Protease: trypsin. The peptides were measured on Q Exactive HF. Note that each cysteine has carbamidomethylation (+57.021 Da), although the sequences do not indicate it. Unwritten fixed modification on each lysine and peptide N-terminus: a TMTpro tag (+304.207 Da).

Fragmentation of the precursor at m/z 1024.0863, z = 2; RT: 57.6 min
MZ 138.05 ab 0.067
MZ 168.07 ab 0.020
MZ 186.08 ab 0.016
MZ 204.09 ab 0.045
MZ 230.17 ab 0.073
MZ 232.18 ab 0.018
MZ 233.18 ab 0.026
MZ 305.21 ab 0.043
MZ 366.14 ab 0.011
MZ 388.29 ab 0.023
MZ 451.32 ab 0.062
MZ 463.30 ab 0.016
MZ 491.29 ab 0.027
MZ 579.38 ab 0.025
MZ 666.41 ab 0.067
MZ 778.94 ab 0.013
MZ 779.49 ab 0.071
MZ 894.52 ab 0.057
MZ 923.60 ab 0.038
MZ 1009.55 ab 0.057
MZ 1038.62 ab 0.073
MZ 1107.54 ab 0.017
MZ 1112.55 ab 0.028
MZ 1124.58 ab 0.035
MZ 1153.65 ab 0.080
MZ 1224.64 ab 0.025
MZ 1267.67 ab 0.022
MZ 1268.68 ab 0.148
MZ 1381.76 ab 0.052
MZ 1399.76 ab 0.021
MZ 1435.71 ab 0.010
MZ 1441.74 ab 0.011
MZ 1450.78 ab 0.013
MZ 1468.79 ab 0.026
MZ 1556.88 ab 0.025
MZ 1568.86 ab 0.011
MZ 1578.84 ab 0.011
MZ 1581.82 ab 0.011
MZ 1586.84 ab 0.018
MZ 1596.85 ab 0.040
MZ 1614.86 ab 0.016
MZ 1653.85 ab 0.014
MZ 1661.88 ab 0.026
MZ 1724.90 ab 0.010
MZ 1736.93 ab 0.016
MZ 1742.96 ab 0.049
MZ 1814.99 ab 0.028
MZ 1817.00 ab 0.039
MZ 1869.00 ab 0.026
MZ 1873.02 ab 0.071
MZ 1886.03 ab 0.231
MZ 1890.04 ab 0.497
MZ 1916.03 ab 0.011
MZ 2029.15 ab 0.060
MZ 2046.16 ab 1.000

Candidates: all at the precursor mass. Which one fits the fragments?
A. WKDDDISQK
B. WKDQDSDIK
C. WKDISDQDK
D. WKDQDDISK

A: WKDDDISQK.

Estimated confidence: firm
Peaks accounted for: y1 at 451.32; y2 at 579.38; y3 at 666.41; y4 at 779.49; y5 at 894.52; y6 at 1009.55; y7 at 1124.58; y8 at 1556.88; y8++ at 778.94; b1 at 491.29; b2 at 923.60; b3 at 1038.62; b4 at 1153.65; b5 at 1268.68; b6 at 1381.76; b7 at 1468.79; b8 at 1596.85; y7-NH3 at 1107.54; b7-H2O at 1450.78; b8-H2O at 1578.84; a1 at 463.30; a8 at 1568.86; whole tag at 305.21